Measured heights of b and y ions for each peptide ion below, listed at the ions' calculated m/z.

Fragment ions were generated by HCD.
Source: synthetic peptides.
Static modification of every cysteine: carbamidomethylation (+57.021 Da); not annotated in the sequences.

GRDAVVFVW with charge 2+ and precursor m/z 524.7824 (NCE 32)
205.097 56 y1, 214.130 1 b2
250.135 1 b5++, 299.669 2 b6++
304.166 16 y2, 329.157 1 b3
373.203 2 b7++, 400.194 1 b4
499.262 10 b5, 598.331 45 b6
745.399 100 b7, 844.468 54 b8

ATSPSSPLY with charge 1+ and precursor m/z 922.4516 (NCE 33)
182.081 4 y1, 260.124 3 b3
295.165 23 y2, 357.177 3 b4
392.218 100 y3, 444.209 2 b5
479.250 26 y4, 531.241 5 b6
663.335 27 y6, 750.367 8 y7

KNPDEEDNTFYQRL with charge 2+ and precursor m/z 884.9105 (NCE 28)
243.145 47 b2, 288.203 12 y2
340.198 2 b3, 416.262 14 y3
455.225 15 b4, 579.325 25 y4
584.267 6 b5, 713.310 3 b6
726.393 17 y5, 763.842 100 y12++
819.363 10 b13++, 820.863 42 y13++
827.441 15 y6, 941.484 38 y7
1043.428 3 b9, 1056.511 26 y8
1185.553 22 y9, 1190.496 4 b10
1314.596 19 y10, 1429.623 9 y11
1526.676 52 y12, 1640.719 5 y13

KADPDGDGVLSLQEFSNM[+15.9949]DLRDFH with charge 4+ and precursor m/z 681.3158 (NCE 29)
156.077 100 y1, 303.145 25 y2
315.166 13 b3, 344.182 4 y5++
418.172 3 y3, 428.196 8 b9++
475.213 2 y7++, 484.738 5 b10++
518.893 5 y12+++, 527.246 5 b5
528.254 20 b11++, 532.235 11 y8++
556.588 6 y13+++, 574.273 5 y4
575.751 20 y9++, 648.825 4 b13++
649.285 39 y10++, 687.357 9 y5
699.294 7 b7, 713.806 41 y11++
756.316 49 b8, 777.836 56 y12++
802.384 10 y6, 803.366 6 y21+++
834.378 24 y13++, 855.384 81 b9
856.395 26 b23+++, 877.894 44 y14++
934.436 22 y15++, 968.468 17 b10
1055.500 13 b11, 1150.495 6 y9
1168.584 5 b12, 1297.563 3 y10
1297.577 3 y23++

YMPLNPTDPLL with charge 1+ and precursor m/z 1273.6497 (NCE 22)
342.239 3 y3, 619.291 13 b5
655.366 60 y6, 769.409 21 y7
817.391 6 b7, 932.418 100 b8
979.546 91 y9, 1142.555 20 b10

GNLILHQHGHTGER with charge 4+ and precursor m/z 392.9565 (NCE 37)
172.072 57 b2, 175.119 53 y1
231.619 3 y4++, 300.148 12 y5++
304.162 9 y2, 328.659 11 y6++
353.501 46 y9+++, 361.183 57 y3
391.195 9 y10+++, 397.189 30 y7++
461.218 7 y8++, 462.231 100 y4
529.747 30 y9++, 586.289 8 y10++
599.290 34 y5, 656.311 91 y6
793.370 78 y7, 921.429 33 y8
1058.487 1 y9

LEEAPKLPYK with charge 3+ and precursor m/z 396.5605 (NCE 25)
147.113 22 y1, 204.118 3 y3++
243.134 30 b2, 260.660 4 y4++
310.176 8 y2, 324.708 1 y5++
334.684 2 b6++, 372.177 4 b3
373.234 53 y6++, 391.226 3 b7++
407.229 49 y3, 408.753 29 y7++
439.753 3 b8++, 443.214 3 b4
473.274 43 y8++, 520.313 13 y4
537.795 100 y9++, 540.266 1 b5
648.408 4 y5, 668.361 5 b6
745.461 27 y6, 781.445 3 b7
816.498 9 y7, 878.498 1 b8
945.540 1 y8

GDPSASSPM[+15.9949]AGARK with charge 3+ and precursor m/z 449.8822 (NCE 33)
147.113 7 y1, 173.056 25 b2
216.140 6 y4++, 251.658 7 y5++
373.703 100 y7++, 374.251 4 y3
417.219 25 y8++, 431.272 40 y4
460.735 21 y9++, 496.253 33 y10++
502.310 74 y5, 539.769 77 y11++
588.296 27 y12++, 649.345 17 y6
746.398 49 y7, 833.430 12 y8
920.462 13 y9, 991.499 4 y10